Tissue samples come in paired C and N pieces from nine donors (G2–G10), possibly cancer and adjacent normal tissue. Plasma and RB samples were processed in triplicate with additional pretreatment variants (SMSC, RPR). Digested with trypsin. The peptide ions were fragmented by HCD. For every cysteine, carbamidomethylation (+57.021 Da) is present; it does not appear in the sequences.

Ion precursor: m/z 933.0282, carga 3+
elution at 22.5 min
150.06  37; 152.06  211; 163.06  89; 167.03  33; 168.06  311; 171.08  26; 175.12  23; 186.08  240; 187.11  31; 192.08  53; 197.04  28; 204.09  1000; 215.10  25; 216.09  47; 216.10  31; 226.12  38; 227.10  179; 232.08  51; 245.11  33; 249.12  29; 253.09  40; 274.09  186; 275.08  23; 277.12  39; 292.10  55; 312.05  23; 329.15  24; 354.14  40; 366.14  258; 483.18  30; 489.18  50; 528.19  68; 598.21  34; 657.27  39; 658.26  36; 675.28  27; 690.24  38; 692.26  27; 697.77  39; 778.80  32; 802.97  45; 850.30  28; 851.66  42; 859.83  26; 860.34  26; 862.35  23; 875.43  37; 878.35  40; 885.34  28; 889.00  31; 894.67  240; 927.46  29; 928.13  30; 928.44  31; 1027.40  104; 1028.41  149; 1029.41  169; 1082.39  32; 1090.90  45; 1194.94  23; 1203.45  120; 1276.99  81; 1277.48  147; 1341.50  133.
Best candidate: DTHEDHDTSTENTDESNHDPQFEP (90%)
Monoisotopic mass: 2796.0655 Da; Mass error: -1.0 ppm; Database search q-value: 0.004; Observed mass: 2796.063 Da; Cleavage: one end was not made by the enzyme; Residues whose order the peaks leave open: D1-H3, H6-D7, T8-D19, P20-Q21
Peak labels: y2 = 245.11, b3 = 354.14, b4 = 483.18, b5 = 598.21, b7 = 850.30, b19++ = 1090.90, b21++ = 1203.45, b22++ = 1276.99, b23++ = 1341.50, y2-H2O = 227.10, b21-NH3++ = 1194.94, b22++ isotope = 1277.48